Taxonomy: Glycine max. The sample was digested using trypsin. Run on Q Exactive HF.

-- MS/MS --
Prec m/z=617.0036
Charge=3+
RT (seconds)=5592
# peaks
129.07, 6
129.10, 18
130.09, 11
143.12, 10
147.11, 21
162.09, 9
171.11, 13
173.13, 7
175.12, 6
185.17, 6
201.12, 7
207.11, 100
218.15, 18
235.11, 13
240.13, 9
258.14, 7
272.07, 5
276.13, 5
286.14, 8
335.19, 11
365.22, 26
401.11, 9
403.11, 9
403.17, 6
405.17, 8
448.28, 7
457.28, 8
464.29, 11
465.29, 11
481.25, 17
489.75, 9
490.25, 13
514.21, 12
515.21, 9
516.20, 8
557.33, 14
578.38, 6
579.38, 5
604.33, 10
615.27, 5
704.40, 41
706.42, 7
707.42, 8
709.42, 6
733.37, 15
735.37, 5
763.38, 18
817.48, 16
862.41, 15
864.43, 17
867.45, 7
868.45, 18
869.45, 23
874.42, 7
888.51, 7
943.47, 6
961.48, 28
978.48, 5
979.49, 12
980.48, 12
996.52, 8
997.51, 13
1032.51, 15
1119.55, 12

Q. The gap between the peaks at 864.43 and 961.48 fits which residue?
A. The residue matching the gap of 97.05 is proline (P), residue mass 97.05.

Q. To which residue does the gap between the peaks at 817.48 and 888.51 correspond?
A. Between the peaks lies a gap of 71.03, matching alanine (A), for which the residue mass is 71.04.

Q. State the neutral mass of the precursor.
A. 1847.989 Da, found by subtracting 1.00728 from the m/z and multiplying the difference by 3.

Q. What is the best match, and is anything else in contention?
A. KSEIVFIAPTGEEISTK
Match probability: 0.98

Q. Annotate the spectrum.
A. 129.10: y1-H2O, 130.09: y1-NH3, 147.11: y1, 335.19: y3, 448.28: y4, 481.25: y9(2+), 514.21: PTGEE internal, 557.33: b5, 704.40: b6, 763.38: y7, 817.48: b7, 864.43: y8, 888.51: b8, 943.47: y9-H2O, 961.48: y9, 1032.51: y10

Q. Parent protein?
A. MBD domain-containing protein (LOC100776785, C6TKN4), residues 39 to 55.

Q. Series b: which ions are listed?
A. b5, b6, b7 and b8.

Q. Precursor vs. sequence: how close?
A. Compared with the calculated m/z (617.0033), the error amounts to +0.5 ppm.

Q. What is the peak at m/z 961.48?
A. m/z 961.48 is due to y9, that is, the last 9 residues (PTGEEISTK), charge 1+.